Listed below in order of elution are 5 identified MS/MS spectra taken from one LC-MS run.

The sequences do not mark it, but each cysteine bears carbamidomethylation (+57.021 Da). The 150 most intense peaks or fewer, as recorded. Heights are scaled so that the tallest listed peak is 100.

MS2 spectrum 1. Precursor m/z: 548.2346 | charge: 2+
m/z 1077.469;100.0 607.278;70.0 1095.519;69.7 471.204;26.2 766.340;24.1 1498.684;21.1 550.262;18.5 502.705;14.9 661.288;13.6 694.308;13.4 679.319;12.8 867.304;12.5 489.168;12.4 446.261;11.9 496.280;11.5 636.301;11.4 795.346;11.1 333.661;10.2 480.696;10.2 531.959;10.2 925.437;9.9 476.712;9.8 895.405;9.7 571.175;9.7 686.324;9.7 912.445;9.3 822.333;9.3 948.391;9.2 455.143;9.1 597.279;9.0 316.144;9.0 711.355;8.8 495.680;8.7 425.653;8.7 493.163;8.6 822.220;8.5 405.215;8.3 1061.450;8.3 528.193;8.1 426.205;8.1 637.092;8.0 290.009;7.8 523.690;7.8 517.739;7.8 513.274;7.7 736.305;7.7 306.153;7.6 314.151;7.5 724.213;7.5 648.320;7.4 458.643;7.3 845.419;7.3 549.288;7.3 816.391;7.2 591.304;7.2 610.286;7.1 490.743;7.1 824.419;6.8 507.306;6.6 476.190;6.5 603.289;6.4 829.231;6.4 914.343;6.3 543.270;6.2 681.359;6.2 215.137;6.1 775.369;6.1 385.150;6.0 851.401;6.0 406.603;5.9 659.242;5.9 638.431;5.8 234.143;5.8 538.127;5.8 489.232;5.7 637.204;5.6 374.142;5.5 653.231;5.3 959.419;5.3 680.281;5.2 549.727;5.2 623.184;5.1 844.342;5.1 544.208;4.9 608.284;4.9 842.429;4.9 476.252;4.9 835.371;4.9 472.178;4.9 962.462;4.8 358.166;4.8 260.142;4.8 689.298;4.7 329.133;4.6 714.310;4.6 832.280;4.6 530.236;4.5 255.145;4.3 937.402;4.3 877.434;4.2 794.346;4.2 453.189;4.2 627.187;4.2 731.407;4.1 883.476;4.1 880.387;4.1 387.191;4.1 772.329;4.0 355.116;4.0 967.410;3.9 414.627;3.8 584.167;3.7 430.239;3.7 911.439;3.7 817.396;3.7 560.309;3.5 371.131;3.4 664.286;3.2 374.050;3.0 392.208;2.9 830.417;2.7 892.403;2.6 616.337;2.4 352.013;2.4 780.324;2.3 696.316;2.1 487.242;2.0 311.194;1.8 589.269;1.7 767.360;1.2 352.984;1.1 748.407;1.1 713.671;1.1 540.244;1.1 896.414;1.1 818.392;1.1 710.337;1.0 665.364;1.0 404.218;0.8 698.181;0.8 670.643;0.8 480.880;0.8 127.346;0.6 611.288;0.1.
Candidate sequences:
#1 QSWSPEM[Oxidation]SK: very likely
Chemical formula: C46H70N12O17S | Protein's organism: Flavobacterium johnsoniae
Fragment annotation: 234.143 [y2], 607.278 [y5], 694.308 [y6], 880.387 [y7], 967.410 [y8], 589.269 [y5-H2O], 816.391 [y7-CH4SO], 385.150 [b3-NH3], 471.204 [b4-H2O], 472.178 [b4-NH3], 844.342 [b7-H2O], 608.284 [y5 13C], 817.396 [y7-CH4SO 13C], 818.392 [y7-CH4SO 13C2]

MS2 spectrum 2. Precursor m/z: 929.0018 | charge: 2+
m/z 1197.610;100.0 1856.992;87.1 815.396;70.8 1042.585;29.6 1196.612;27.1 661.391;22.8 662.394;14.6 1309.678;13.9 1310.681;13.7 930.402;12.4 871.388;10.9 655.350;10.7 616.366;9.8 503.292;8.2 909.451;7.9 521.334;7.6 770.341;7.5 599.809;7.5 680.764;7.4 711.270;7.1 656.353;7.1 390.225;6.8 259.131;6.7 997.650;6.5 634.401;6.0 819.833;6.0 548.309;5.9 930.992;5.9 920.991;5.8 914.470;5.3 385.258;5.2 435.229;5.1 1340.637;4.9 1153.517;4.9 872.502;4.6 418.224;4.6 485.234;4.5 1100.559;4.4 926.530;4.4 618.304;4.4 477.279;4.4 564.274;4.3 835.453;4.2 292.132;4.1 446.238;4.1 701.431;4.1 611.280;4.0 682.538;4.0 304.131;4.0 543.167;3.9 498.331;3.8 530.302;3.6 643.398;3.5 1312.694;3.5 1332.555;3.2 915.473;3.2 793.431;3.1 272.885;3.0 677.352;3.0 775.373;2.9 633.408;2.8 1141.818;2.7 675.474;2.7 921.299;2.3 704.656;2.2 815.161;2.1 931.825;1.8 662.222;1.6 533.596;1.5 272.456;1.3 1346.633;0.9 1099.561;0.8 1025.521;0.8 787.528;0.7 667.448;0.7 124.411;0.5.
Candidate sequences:
#1 YASLILPNAVPTGNSSPR: very likely
Chemical formula: C82H133N23O26 | Protein's organism: Flavobacterium johnsoniae
Fragment annotation: 446.238 [y4], 815.396 [y8], 914.470 [y9], 1099.561 [y11], 1196.612 [y12], 1309.678 [y13], 655.350 [y13++], 435.229 [b4], 548.309 [b5], 661.391 [b6], 872.502 [b8], 1042.585 [b10], 304.131 [b3-H2O], 530.302 [b5-H2O], 1856.992 [prec], 662.394 [b6 13C], 915.473 [y9 13C], 1310.681 [y13 13C]

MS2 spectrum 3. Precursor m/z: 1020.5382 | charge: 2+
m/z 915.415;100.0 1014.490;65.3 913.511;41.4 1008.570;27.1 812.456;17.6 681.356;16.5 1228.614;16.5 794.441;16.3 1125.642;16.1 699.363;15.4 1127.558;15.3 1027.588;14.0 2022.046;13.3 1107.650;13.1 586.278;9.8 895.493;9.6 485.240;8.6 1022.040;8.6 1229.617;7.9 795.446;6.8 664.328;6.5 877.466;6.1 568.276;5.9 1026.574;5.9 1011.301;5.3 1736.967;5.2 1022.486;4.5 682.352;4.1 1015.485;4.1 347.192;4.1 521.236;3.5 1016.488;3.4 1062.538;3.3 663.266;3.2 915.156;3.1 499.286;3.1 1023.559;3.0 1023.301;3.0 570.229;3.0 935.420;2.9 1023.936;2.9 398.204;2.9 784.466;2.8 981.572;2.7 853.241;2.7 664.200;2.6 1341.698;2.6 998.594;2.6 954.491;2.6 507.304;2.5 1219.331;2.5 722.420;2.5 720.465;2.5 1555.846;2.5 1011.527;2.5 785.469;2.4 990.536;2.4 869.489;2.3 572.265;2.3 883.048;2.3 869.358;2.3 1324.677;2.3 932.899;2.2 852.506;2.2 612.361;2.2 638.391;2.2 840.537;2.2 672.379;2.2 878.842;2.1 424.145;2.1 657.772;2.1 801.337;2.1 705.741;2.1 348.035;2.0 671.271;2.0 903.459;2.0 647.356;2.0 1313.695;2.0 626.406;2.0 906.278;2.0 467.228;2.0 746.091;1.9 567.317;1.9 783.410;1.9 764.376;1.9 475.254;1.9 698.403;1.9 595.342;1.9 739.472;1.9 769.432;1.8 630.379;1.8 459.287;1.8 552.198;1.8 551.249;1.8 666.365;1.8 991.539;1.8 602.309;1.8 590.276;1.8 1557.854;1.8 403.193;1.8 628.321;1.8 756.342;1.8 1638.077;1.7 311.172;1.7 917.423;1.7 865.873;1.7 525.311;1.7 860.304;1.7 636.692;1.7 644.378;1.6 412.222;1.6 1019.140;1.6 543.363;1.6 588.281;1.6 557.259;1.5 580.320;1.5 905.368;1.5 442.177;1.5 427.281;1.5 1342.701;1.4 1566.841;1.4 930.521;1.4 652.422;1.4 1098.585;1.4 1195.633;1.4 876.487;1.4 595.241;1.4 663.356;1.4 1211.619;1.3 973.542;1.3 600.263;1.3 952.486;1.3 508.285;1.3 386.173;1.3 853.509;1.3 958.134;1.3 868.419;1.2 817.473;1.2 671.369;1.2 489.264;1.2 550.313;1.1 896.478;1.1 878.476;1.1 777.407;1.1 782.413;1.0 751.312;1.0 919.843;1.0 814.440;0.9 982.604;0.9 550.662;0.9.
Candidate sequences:
#1 SSNPVTLLTIVPNNDQAEK: near certain
Chemical formula: C87H146N24O32 | Protein's organism: Flavobacterium johnsoniae
Fragment annotation: 347.192 [y3], 475.254 [y4], 590.276 [y5], 915.415 [y8], 1014.490 [y9], 1127.558 [y10], 1228.614 [y11], 1341.698 [y12], 1555.846 [y14], 876.487 [y16++], 386.173 [b4], 485.240 [b5], 586.278 [b6], 699.363 [b7], 812.456 [b8], 913.511 [b9], 1026.574 [b10], 1125.642 [b11], 572.265 [y5-H2O], 801.337 [y7-NH3], 1324.677 [y12-NH3], 467.228 [b5-H2O], 568.276 [b6-H2O], 681.356 [b7-H2O], 794.441 [b8-H2O], 895.493 [b9-H2O], 896.478 [b9-NH3], 1008.570 [b10-H2O], 1107.650 [b11-H2O], 671.369 [a7], 1011.527 [prec-H2O++], 311.172 [int. NPV], 398.204 [int. SNPV], 795.446 [b8-H2O 13C], 1015.485 [y9 13C], 1016.488 [y9 13C2], 1229.617 [y11 13C], 1342.701 [y12 13C]

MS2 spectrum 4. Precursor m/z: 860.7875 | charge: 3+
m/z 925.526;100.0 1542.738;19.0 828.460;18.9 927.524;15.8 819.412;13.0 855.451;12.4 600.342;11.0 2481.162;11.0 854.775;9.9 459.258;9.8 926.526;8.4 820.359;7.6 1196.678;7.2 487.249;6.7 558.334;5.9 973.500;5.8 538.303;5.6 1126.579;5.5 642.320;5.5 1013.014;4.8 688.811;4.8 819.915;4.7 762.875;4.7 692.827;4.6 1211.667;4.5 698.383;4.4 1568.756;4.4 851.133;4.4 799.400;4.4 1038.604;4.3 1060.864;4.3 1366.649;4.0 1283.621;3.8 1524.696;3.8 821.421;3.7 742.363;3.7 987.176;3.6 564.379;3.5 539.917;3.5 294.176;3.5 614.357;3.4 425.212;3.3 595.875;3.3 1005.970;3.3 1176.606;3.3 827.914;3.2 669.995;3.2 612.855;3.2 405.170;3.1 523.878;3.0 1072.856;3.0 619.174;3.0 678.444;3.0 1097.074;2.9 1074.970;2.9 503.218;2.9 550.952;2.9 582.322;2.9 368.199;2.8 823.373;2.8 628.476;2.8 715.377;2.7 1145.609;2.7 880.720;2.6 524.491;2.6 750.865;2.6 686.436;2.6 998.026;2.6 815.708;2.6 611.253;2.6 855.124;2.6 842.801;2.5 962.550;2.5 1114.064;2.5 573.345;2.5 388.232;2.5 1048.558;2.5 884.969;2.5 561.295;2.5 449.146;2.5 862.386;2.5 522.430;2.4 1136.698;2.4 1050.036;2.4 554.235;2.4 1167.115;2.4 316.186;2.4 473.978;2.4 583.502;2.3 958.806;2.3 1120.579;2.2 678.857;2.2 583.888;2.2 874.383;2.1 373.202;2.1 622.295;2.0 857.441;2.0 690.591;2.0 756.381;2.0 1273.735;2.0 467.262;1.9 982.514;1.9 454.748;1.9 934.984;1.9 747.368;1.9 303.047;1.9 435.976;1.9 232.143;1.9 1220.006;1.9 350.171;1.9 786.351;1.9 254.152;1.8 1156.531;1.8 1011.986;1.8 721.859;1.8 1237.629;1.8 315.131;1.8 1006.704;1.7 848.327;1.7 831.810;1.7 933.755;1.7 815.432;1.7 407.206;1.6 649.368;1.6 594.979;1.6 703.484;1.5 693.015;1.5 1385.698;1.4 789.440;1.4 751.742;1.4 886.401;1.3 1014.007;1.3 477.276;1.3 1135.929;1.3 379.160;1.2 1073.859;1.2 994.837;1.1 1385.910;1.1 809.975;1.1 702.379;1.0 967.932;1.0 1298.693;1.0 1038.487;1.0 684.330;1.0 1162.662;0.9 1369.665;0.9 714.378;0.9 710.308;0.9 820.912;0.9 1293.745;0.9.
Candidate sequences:
#1 TGTGGLIGGTSAFYTGTLPGNVVAGVGR: very likely
Chemical formula: C113H182N32O37 | Protein's organism: Flavobacterium johnsoniae
Fragment annotation: 232.143 [y2], 388.232 [y4], 558.334 [y6], 828.460 [y9], 925.526 [y10], 1038.604 [y11], 1196.678 [y13], 649.368 [y14++], 487.249 [b6], 600.342 [b7], 714.378 [b9], 815.432 [b10], 973.500 [b12], 1120.579 [b13], 1283.621 [b14], 1542.738 [b17], 454.748 [y10-NH3++], 982.514 [y21-NH3++], 582.322 [b7-H2O], 1366.649 [b15-H2O], 459.258 [a6], 854.775 [prec-H2O+++], 855.124 [prec-NH3+++], 467.262 [int. PGNVV], 538.303 [int. PGNVVA], 926.526 [y10 13C]

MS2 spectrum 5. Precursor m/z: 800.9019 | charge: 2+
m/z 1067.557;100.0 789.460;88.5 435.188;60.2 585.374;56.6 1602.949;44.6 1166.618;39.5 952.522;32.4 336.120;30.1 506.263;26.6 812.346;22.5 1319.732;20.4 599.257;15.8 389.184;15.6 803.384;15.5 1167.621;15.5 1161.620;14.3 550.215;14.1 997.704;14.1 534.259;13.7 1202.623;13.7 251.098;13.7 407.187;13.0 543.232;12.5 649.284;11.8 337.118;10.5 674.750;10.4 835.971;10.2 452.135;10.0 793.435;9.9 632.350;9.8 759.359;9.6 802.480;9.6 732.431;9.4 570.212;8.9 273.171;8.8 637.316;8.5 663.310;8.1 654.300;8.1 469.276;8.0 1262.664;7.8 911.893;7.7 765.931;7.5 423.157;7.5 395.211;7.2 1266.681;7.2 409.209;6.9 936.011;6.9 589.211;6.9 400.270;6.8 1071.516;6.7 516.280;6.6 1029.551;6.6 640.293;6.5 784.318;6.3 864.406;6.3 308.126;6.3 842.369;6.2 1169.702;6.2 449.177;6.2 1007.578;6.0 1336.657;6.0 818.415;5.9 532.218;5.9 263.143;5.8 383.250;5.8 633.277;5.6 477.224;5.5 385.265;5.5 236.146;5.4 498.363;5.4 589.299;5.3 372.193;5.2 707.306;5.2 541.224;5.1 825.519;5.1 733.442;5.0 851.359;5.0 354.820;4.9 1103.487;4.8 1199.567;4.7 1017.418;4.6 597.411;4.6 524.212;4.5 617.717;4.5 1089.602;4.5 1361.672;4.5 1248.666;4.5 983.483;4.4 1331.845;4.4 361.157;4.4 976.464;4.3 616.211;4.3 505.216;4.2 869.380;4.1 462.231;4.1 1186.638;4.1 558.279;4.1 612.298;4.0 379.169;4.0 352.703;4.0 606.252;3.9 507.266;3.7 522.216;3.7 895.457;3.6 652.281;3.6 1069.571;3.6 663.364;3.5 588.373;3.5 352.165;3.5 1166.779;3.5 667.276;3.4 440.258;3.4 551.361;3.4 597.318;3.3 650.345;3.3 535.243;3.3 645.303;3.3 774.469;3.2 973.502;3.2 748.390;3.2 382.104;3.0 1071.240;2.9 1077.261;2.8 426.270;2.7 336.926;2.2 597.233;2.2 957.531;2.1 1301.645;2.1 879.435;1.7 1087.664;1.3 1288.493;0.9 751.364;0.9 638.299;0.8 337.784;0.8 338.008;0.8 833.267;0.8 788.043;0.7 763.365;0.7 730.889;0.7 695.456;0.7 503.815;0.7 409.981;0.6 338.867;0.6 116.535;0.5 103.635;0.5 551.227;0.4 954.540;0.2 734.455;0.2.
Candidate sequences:
#1 GDYVVDYGFSLLPR: near certain
Chemical formula: C75H109N17O22 | Protein's organism: Flavobacterium johnsoniae
Fragment annotation: 585.374 [y5], 732.431 [y6], 789.460 [y7], 952.522 [y8], 1067.557 [y9], 1166.618 [y10], 336.120 [b3], 435.188 [b4], 534.259 [b5], 649.284 [b6], 812.346 [b7], 869.380 [b8], 1103.487 [b10], 1248.666 [y11-NH3], 851.359 [b8-H2O], 308.126 [a3], 506.263 [a5], 507.266 [a5 13C], 1167.621 [y10 13C]

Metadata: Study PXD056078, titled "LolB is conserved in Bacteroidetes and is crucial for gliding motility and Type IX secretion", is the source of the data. Sample source (organism): Flavobacterium johnsoniae. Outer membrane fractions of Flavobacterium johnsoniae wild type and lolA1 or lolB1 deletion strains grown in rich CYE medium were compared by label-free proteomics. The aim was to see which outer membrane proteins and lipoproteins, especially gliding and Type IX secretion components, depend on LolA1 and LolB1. Protein cleavage by trypsin. Spectrometer: timsTOF Pro.